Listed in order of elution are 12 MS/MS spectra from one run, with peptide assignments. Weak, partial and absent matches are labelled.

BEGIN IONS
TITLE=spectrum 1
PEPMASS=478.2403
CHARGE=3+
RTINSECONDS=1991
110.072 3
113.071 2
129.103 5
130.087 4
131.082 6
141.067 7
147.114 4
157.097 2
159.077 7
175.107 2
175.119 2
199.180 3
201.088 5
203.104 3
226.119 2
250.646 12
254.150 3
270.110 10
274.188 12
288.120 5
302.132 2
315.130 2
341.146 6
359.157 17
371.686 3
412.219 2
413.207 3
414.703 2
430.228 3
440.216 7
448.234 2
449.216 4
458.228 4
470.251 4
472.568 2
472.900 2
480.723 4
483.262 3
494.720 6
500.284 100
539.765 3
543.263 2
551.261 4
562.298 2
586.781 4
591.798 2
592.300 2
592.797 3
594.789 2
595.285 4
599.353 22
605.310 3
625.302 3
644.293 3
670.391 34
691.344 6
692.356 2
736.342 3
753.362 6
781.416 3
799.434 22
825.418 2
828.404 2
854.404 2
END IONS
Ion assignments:
- 110.072: H immonium
- 129.103: y1-H2O
- 130.087: y1-NH3
- 131.082: y2²⁺
- 147.114: y1
- 371.686: y6²⁺
- 414.703: b6²⁺
- 449.216: b3
- 472.568: parent-NH3³⁺
- 472.900: parent-NH3³⁺ isotope
- 494.720: b7²⁺
- 551.261: b8²⁺
- 562.298: b4
- 586.781: b9²⁺
- 605.310: y5
- 691.344: b5
- 828.404: b6
Best match: RYEIEHC[Carbamidomethyl]LANK (90%)
Molecular formula: C61H97N19O19S; Error: +4.3 ppm; Matched intensity: 15%; From protein: Alpha-2-macroglobulin (A2M, Q7SIH1); Cleavage: one end was not made by the enzyme

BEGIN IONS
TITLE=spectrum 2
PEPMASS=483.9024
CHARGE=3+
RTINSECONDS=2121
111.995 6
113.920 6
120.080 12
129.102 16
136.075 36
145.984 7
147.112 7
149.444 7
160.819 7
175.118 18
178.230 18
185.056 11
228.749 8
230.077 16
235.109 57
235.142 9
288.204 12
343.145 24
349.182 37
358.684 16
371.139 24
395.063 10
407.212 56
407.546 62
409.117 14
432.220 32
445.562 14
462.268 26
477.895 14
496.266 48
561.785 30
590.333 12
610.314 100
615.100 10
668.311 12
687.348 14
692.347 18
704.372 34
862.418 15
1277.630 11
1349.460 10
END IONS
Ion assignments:
- 120.080: F immonium
- 175.118: y1
- 230.077: b2
- 343.145: int. NPM
- 358.684: y5²⁺
- 407.212: y9³⁺
- 407.546: y9³⁺ isotope
- 432.220: y6²⁺
- 477.895: parent-NH3³⁺
- 496.266: y7²⁺
- 561.785: y8²⁺
- 610.314: y9²⁺
Best match: DNPMKFPC[Carbamidomethyl]QRR selected as M+1 (99%)
Molecular formula: C60H97N21O17S2; Matched intensity: 48%; From protein: Complement C3 (C3, Q2UVX4)

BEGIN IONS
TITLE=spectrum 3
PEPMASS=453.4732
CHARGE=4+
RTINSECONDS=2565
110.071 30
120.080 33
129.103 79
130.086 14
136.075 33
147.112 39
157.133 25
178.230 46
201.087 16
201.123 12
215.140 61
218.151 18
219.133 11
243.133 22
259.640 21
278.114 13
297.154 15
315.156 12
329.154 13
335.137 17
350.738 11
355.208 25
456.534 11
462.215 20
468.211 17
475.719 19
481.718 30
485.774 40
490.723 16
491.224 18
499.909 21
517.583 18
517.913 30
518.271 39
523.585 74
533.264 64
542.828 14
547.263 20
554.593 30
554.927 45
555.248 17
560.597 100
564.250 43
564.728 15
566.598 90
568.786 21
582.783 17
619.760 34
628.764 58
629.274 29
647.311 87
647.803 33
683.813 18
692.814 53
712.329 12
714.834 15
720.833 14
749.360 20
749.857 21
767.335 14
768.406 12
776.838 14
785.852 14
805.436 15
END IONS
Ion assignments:
- 110.071: H immonium
- 129.103: y1-H2O
- 130.086: y1-NH3
- 136.075: Y immonium
- 147.112: y1
- 201.087: int. EA
- 201.123: y2-NH3
- 215.140: a2
- 218.151: y2
- 243.133: b2
- 259.640: y4²⁺
- 315.156: y5-H2O²⁺
- 355.208: y3
- 462.215: y13³⁺
- 481.718: b10-H2O²⁺
- 490.723: b10²⁺
- 491.224: b10²⁺ isotope
- 499.909: y14³⁺
- 518.271: y4
- 523.585: y15³⁺
- 547.263: b11²⁺
- 566.598: y16³⁺
- 582.783: b12²⁺
- 619.760: y12-H2O²⁺
- 628.764: y12²⁺
- 647.311: y5
- 683.813: y13-H2O²⁺
- 692.814: y13²⁺
- 749.360: y14²⁺
- 749.857: y14²⁺ isotope
Best match: LEALKEGGGSLAEYHAK with a calcium ion in place of two protons (+37.947 Da) (unlocalised) (90%)
From protein: Apolipoprotein A-I (APOA1, P15497)

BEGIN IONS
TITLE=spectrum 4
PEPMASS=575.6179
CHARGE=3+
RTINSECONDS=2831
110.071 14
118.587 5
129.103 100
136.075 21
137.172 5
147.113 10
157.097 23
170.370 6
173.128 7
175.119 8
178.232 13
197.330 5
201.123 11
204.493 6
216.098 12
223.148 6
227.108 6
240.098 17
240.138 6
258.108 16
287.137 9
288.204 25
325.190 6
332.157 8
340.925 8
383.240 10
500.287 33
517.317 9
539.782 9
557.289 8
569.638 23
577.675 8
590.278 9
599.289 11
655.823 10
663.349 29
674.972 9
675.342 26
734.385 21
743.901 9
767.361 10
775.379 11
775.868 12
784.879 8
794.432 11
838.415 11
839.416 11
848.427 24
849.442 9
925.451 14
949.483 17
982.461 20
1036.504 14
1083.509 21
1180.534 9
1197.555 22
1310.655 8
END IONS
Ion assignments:
- 110.071: H immonium
- 129.103: a2
- 136.075: Y immonium
- 147.113: y1
- 157.097: b2
- 216.098: int. NT
- 240.098: int. EQ-H2O
- 258.108: int. EQ
- 383.240: y3
- 590.278: y10-H2O²⁺
- 599.289: y10²⁺
- 655.823: y11²⁺
- 675.342: y5
- 775.379: y13-H2O²⁺
- 775.868: y13-NH3²⁺
- 838.415: y6
- 839.416: y6 isotope
- 925.451: y7
- 982.461: y8
- 1083.509: y9
- 1180.534: y10-NH3
- 1197.555: y10
- 1310.655: y11
Best match: GVEQLNTGSYYEHVK selected as M+1 (99%)
Molecular formula: C76H114N20O26; Matched intensity: 52%; From protein: Cyclic GMP-AMP synthase (Cgas, Q8C6L5)

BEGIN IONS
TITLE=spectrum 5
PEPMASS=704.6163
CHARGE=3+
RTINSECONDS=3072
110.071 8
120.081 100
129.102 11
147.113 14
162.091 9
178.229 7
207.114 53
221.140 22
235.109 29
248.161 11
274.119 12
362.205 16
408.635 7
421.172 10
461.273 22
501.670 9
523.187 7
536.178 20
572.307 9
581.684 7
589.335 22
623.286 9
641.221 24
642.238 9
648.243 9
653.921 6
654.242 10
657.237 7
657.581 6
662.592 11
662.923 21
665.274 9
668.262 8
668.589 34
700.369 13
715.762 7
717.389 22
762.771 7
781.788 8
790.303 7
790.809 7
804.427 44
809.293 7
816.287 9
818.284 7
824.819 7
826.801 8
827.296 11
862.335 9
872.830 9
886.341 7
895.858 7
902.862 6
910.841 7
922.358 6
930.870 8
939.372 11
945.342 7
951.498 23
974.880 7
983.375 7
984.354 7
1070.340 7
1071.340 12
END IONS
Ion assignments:
- 120.081: F immonium
- 129.102: y1-H2O
- 147.113: y1
- 207.114: a2
- 235.109: b2
- 248.161: y2
- 274.119: b3-H2O
- 362.205: y3
- 421.172: b4
- 461.273: y4
- 572.307: y5-NH3
- 589.335: y5
- 700.369: y6-NH3
- 717.389: y6
- 804.427: y7
- 930.870: y16-NH3²⁺
- 939.372: y16²⁺
- 951.498: y8
Best match: FSGELNNEGC[Carbamidomethyl]FSQQVNTK plus an iron(III) ion in place of three protons (+52.911 Da), site not determined (90%)
From protein: Alpha-2-macroglobulin (A2M, Q7SIH1)

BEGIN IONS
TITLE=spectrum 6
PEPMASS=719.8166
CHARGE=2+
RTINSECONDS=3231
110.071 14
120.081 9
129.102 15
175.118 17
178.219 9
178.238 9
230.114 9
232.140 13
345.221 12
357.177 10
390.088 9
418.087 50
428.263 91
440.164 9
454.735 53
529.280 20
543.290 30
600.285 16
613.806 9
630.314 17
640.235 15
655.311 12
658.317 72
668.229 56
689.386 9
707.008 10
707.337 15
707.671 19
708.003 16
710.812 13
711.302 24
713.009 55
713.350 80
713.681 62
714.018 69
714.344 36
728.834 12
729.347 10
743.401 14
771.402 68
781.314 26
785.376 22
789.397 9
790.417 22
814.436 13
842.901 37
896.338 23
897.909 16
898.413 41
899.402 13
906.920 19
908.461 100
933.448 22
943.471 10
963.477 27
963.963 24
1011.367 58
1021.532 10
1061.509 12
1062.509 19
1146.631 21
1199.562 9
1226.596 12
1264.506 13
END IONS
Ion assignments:
- 110.071: H immonium
- 175.118: y1
- 390.088: a3
- 418.087: b3
- 428.263: y4
- 440.164: b7-NH3²⁺
- 454.735: y8²⁺
- 543.290: y5
- 640.235: a5
- 658.317: y6
- 668.229: b5
- 710.812: parent-H2O²⁺
- 711.302: parent-NH3²⁺
- 771.402: y7
- 781.314: b6
- 896.338: b7
- 908.461: y8
- 1011.367: b8
- 1264.506: b11
Best match: C[Carbamidomethyl]N[Ammonia-loss]C[Carbamidomethyl]IHIDDGPVR (75%)

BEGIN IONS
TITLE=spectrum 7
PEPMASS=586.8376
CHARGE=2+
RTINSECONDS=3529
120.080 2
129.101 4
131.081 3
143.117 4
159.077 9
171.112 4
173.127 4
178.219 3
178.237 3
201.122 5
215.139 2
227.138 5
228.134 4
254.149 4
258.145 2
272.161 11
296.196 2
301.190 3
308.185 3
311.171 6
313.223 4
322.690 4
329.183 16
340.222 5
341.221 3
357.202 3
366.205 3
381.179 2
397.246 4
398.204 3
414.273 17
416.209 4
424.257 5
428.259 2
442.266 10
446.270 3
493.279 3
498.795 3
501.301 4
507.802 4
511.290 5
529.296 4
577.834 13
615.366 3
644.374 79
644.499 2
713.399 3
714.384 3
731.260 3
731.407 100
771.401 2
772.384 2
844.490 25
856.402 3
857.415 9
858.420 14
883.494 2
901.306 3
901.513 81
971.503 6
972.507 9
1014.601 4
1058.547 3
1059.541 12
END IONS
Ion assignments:
- 131.081: a2
- 143.117: int. GL-CO
- 159.077: b2
- 171.112: int. GL
- 173.127: int. LS-CO
- 201.122: int. LS
- 228.134: int. GLG
- 254.149: b3-H2O
- 258.145: int. GLS
- 272.161: b3
- 301.190: a4
- 311.171: b4-H2O
- 322.690: y6²⁺
- 329.183: b4
- 341.221: int. GLGL
- 357.202: y7-H2O²⁺
- 366.205: y7²⁺
- 414.273: a5
- 424.257: b5-H2O
- 428.259: y4-H2O
- 442.266: b5
- 446.270: y4
- 498.795: y10-H2O²⁺
- 501.301: a6
- 507.802: y10²⁺
- 511.290: b6-H2O
- 529.296: b6
- 577.834: parent-H2O²⁺
- 644.374: y6
- 713.399: y7-H2O
- 714.384: y7-NH3
- 731.407: y7
- 844.490: y8
- 883.494: y9-H2O
- 901.513: y9
- 1014.601: y10
Best match: TGLGLSPTASLR (99%)
Molecular formula: C50H89N15O17; Error: +3.9 ppm; Matched intensity: 79%; From protein: Alpha-2-macroglobulin (A2M, Q7SIH1); Cleavage: one end was not made by the enzyme

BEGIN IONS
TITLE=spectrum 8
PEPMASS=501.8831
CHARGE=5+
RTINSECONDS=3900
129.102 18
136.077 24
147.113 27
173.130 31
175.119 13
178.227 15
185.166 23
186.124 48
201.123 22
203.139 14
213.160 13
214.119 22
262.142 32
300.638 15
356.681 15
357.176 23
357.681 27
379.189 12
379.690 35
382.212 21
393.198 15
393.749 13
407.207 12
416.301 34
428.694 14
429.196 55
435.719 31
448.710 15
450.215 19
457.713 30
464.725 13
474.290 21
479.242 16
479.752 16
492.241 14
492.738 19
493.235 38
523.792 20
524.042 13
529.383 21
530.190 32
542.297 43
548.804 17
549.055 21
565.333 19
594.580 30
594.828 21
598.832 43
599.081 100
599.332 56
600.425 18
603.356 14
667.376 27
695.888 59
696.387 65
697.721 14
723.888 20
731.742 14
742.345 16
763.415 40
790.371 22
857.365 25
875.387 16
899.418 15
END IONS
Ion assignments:
- 173.130: a2
- 175.119: y1
- 201.123: b2
- 393.749: y7²⁺
- 416.301: y3
- 529.383: y4
- 600.425: y5
- 603.356: b11²⁺
- 697.721: y19³⁺
Best match: ISLTHSLTRVPINDGN[Deamidated]GEAILKR (65%); ISLTHSLTRVPIN[Deamidated]DGNGEAILKR (20%)
The doubt is over which residue is modified.
From protein: Complement C3 (C3, Q2UVX4)

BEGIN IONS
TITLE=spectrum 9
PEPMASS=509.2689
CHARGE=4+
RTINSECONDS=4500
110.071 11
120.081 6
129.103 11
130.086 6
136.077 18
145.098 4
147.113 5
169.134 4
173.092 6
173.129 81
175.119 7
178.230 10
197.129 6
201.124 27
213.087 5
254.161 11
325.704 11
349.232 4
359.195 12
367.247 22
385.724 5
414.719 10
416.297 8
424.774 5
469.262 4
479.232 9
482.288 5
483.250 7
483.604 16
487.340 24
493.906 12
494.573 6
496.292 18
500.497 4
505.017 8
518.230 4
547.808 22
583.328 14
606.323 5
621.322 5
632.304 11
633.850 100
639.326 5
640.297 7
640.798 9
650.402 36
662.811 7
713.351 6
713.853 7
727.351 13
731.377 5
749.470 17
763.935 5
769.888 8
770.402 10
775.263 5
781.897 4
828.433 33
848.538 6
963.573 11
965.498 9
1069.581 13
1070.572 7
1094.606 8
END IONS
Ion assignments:
- 110.071: H immonium
- 129.103: y1-H2O
- 130.086: y1-NH3
- 136.077: Y immonium
- 147.113: y1
- 175.119: b3-H2O²⁺
- 254.161: b2
- 349.232: b3-H2O
- 359.195: y3
- 367.247: b3
- 414.719: y7²⁺
- 483.250: y8²⁺
- 496.292: b4
- 505.017: parent-NH3⁴⁺
- 621.322: y10²⁺
- 632.304: y5
- 713.351: y12²⁺
- 713.853: y12²⁺ isotope
- 731.377: y6
- 769.888: y13²⁺
- 781.897: b13²⁺
- 828.433: y7
- 965.498: y8
- 1069.581: b9
Best match: RPIELSD[Dehydrated]YIHPVC[Carbamidomethyl]LPDK (50%); RPIELS[Dehydrated]DYIHPVC[Carbamidomethyl]LPDK (35%)
The doubt is over which residue is modified.
From protein: Prothrombin (F2, P00735)

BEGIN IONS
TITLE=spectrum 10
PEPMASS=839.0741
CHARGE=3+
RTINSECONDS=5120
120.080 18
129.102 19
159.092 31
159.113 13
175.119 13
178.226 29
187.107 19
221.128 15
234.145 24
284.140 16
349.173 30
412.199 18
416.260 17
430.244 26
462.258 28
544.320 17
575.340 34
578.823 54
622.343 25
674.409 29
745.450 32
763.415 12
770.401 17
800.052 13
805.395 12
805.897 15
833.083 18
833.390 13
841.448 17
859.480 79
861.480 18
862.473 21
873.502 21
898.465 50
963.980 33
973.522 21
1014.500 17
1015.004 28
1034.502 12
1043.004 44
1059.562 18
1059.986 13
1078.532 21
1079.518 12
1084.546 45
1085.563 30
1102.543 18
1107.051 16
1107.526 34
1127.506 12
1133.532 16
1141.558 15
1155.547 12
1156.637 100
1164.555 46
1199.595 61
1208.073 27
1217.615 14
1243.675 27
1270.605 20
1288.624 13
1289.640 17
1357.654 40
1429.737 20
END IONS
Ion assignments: none
Best match: no peptide assigned

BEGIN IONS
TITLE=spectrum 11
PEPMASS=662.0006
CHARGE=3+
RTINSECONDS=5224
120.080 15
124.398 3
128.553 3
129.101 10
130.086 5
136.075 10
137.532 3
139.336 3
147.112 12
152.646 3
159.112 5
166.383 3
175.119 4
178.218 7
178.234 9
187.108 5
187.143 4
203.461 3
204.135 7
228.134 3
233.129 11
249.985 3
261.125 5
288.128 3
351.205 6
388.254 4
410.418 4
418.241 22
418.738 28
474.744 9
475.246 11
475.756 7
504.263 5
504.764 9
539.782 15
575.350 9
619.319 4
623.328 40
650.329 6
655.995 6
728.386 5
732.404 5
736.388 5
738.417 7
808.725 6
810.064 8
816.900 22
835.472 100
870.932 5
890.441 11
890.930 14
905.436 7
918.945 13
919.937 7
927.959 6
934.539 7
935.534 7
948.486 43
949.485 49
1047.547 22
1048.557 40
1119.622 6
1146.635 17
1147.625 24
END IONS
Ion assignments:
- 120.080: F immonium
- 129.101: y1-H2O
- 130.086: y1-NH3
- 136.075: Y immonium
- 147.112: y1
- 187.108: y2-NH3
- 204.135: y2
- 351.205: y3
- 539.782: y9²⁺
- 623.328: y15³⁺
- 655.995: parent-NH3³⁺
- 816.900: b13²⁺
- 890.441: b14²⁺
- 905.436: b7
- 918.945: b15²⁺
Best match: DIRDYLEERLEAEFGK selected as M+1 (65%)

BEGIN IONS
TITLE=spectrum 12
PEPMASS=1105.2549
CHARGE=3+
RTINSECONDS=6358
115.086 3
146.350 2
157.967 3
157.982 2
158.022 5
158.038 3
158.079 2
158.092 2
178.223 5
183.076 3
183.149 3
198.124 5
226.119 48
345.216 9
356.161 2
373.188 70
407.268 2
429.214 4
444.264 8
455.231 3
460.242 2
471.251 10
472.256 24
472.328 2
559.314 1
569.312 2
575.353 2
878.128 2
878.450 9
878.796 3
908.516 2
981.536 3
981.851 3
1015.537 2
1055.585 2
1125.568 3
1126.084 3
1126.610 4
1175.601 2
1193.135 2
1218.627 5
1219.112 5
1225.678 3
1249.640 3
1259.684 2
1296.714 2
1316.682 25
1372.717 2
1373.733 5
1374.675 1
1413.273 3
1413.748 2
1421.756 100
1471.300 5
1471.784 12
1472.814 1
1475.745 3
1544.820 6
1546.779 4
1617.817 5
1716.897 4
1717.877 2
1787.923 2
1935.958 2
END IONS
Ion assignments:
- 198.124: a2
- 226.119: b2
- 345.216: y3
- 356.161: b3-NH3
- 373.188: b3
- 407.268: int. VPLP
- 444.264: a4
- 455.231: b4-NH3
- 460.242: y4
- 472.256: b4
- 559.314: y5
- 569.312: b5
- 1125.568: y21²⁺
- 1218.627: y23²⁺
- 1259.684: y11
- 1316.682: y25²⁺
- 1421.756: y27²⁺
- 1471.300: y28²⁺
- 1475.745: y13
- 1544.820: y29²⁺
- 1546.779: y14
- 1617.817: y15
- 1716.897: y16
- 1787.923: y17
Best match: [Delta:H(2)C(2)]-AQFVPLPVSVSVEFAVAATDC[Carbamidomethyl]IAKEVVDPTK (80%)

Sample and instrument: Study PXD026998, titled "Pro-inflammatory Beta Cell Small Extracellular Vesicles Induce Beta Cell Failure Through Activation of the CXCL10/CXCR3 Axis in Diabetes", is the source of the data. Sample origin: Mus musculus. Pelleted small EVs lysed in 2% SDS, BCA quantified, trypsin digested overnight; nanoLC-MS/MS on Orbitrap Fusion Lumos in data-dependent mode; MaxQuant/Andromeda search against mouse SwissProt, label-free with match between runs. Proteins were digested with trypsin. The instrument in this experiment was Orbitrap Fusion Lumos; ions were fragmented by HCD.